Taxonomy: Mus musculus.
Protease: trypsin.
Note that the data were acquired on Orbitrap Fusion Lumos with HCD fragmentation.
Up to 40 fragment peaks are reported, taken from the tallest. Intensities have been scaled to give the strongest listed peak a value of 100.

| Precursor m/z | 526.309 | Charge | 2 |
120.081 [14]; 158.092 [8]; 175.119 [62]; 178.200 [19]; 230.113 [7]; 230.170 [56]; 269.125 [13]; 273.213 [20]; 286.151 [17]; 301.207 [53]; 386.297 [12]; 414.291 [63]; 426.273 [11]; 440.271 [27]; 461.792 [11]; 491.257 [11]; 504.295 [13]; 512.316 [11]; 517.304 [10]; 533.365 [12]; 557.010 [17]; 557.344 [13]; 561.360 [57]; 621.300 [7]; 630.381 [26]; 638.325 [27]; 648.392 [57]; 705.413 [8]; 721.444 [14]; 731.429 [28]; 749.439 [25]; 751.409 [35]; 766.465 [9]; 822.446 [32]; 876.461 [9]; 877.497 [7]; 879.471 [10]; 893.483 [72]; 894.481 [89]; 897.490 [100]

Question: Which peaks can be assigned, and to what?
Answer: 175.12 is y1 +R, 491.26 is y4 +STQ, 638.33 is y5 +F, 751.41 is y6 +I, 301.21 is b1 +[+229.1629]-A, 414.29 is b2 +I, 561.36 is b3 +F, 648.39 is b4 +S, 749.44 is b5 +T, 877.50 is b6 +Q, 158.09 is y1-NH3, 286.15 is y2-NH3, 621.30 is y5-NH3, 630.38 is b4-H2O, 731.43 is b5-H2O, 273.21 is a1, 386.30 is a2, 533.37 is a3, 721.44 is a5, 517.30 is p-H2O^2+, 230.11 is internal-TQ, 120.08 is imm(F), 230.17 is intact tag

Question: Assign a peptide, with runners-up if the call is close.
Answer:
  [+229.1629]-AIFSTQR	almost certain